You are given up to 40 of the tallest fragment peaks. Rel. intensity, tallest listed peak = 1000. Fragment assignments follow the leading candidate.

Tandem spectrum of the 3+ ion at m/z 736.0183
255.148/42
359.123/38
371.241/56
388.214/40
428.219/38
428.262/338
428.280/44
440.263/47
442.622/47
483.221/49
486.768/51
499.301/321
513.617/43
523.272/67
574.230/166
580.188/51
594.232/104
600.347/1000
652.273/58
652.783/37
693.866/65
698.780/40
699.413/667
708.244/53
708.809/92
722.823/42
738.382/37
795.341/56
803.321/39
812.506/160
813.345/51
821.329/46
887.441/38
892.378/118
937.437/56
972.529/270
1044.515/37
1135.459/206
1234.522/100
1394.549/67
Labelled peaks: 371.241: y3, 428.262: y4, 499.301: y5, 600.347: y6, 699.413: y7, 812.506: y8, 972.529: y9, 486.768: y9 2+, 359.123: b4, 708.244: b7, 821.329: b8, 892.378: b9, 1135.459: b12, 1234.522: b13, 1394.549: b14, 255.148: y2-NH3, 803.321: b8-H2O
Best match: GAN(deam)DYADIAGADVC(cam)IVTAGVPR
Chance of being right: 0.90
Modifications: deamidation on N3 and carbamidomethylation on C14
Formula: C93H148N26O34S
Monoisotopic mass: 2205.0372 Da
Precursor mass error: -1.9 ppm
Share of listed intensity explained: 73%
Backbone bonds with an ion: 12 of 21
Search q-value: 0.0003
Protein match: Malate dehydrogenase (mdh, B8GVT2)
Measured neutral mass: 2205.033 Da
Order taken from the database: G1-D4, Y5-D7, G10-D12, V20-R22

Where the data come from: Source organism: Caulobacter vibrioides NA1000. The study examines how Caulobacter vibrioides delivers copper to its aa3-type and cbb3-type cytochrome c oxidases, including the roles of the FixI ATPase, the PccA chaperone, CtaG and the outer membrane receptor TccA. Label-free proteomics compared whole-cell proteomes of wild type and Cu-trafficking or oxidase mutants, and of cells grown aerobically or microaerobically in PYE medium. Sample conditions: strain: NA1000; material: whole cells. Enzyme used for proteolysis: trypsin. Spectra were acquired on timsTOF Pro.